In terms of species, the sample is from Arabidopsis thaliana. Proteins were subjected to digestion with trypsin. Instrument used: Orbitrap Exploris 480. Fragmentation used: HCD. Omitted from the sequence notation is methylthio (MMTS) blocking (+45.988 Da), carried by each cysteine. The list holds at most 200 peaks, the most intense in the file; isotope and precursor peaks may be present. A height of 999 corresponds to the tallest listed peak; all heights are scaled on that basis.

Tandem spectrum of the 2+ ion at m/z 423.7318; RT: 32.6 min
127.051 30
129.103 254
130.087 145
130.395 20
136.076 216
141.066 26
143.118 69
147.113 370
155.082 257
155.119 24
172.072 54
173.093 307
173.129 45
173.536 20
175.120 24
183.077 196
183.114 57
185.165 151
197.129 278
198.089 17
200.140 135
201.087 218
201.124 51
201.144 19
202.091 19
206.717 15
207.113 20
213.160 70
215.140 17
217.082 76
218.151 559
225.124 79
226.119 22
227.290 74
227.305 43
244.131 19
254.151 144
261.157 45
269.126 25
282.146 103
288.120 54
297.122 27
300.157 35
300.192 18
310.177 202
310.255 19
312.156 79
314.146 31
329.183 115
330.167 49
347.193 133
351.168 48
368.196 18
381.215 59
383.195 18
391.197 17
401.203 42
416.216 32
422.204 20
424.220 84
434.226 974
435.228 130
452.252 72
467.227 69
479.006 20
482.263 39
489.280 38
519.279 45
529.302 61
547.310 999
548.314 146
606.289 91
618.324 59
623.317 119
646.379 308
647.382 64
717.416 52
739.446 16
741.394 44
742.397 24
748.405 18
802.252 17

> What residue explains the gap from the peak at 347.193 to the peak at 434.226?
A residue mass of 87.032, that of serine (S), matches the observed gap of 87.033.

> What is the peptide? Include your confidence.
EAVLSEAK, probability 99%

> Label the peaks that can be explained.
129.103: y1-H2O+
130.087: y1-NH3+
147.113: y1+
173.093: a2+
183.077: b2-H2O+
185.165: VL-CO internal
200.140: y2-H2O+
201.087: b2+
201.124: y2-NH3+
201.144: y2-H2O+ isotope
202.091: b2+ isotope
213.160: VL internal
217.082: SE internal
218.151: y2+
282.146: b3-H2O+
288.120: SEA internal
300.157: b3+
300.192: VLS internal
329.183: y3-H2O+
330.167: y3-NH3+
347.193: y3+
401.203: LSEA internal
416.216: y4-H2O+
434.226: y4+
435.228: y4+ isotope
482.263: b5-H2O+
529.302: y5-H2O+
547.310: y5+
548.314: y5+ isotope
646.379: y6+
647.382: y6+ isotope
717.416: y7+